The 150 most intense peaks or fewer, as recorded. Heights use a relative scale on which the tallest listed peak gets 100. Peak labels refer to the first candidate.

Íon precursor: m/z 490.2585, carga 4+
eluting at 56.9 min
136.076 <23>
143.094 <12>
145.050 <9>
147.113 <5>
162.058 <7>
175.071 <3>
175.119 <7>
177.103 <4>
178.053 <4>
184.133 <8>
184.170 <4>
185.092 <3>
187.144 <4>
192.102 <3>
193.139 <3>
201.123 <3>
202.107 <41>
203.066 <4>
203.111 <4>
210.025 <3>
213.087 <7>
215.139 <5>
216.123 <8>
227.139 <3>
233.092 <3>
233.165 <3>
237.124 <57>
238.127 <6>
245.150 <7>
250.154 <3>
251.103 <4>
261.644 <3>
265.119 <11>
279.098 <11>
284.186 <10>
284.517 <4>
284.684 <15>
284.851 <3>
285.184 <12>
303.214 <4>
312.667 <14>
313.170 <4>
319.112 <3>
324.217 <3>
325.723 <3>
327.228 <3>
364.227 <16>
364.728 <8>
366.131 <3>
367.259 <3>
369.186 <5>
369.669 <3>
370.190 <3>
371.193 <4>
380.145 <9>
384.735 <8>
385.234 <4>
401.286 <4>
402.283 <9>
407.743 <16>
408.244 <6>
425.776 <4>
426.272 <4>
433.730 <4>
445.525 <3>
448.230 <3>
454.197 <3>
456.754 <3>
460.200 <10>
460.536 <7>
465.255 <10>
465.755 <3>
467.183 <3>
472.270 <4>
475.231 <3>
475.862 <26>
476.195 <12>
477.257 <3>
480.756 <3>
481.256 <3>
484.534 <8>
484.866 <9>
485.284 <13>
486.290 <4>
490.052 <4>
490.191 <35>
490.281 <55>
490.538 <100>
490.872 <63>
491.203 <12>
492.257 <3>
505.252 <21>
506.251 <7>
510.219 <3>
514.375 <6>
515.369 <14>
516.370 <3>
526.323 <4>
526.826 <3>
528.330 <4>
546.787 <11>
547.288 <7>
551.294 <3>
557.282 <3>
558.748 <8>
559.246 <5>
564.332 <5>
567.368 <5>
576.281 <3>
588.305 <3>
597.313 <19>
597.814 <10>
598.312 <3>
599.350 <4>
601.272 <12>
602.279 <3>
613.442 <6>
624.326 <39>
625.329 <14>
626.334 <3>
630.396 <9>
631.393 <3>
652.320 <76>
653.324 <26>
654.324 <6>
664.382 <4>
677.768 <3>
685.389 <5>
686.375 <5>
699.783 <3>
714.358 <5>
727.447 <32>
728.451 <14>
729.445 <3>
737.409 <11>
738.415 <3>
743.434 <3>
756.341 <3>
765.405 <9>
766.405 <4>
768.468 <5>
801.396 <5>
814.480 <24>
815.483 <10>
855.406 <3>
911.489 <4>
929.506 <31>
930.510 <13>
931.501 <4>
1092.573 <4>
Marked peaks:
147.113 y1 +K
303.214 y2 +R
402.283 y3 +V
515.369 y4 +I
630.396 y5 +D
727.447 y6 +P
364.227 y6++
814.480 y7 +S
407.743 y7++
929.506 y8 +D
465.255 y8++
1092.573 y9 +Y
546.787 y9++
597.313 y10++ +T
448.230 b4
505.252 b5 +G
652.320 b6 +F
765.405 b7 +I
433.730 b8++ +T
911.489 y8-H2O
588.305 y10-H2O++
477.257 a5
624.326 a6
737.409 a7
175.071 internal DS-CO
185.092 internal SP
187.144 internal IT-CO
203.066 internal DS
213.087 internal PD
215.139 internal IT
237.124 internal TY-CO
251.103 internal YD-CO
265.119 internal TY
279.098 internal YD
366.131 internal YDS
380.145 internal TYD
136.076 imm. Y
238.127 internal TY-CO iso1
364.728 y6++ iso1
408.244 y7++ iso1
465.755 y8++ iso1
506.251 b5 iso1
516.370 y4 iso1
547.288 y9++ iso1
597.814 y10++ iso1
598.312 y10++ iso2
625.329 a6 iso1
626.334 a6 iso2
653.324 b6 iso1
654.324 b6 iso2
728.451 y6 iso1
738.415 a7 iso1
766.405 b7 iso1
815.483 y7 iso1
930.510 y8 iso1
Peptide candidates:
  SRGFGFITYDSPDIVRK (very high)
Mods: none; Calculated mass: 1957.0058 Da; Share of listed intensity explained: 46%; Bonds covered: 13 of 16; Organism: Ectocarpus siliculosus; Observed mass: 1957.005 Da; Residues the ladder does not order: S1-F4

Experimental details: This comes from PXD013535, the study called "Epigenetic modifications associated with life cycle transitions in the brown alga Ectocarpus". The analysed material came from Ectocarpus siliculosus. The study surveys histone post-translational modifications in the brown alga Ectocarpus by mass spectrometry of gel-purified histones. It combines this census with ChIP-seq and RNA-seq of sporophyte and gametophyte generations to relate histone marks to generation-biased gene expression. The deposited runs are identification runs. Sample conditions: strain: Ec32; material: histones from isolated nuclei; extract: acid-extracted histones, SDS-PAGE gel band, protease digest. The proteins underwent trypsin digestion. MS/MS on Q Exactive HF-X, fragmentation by HCD.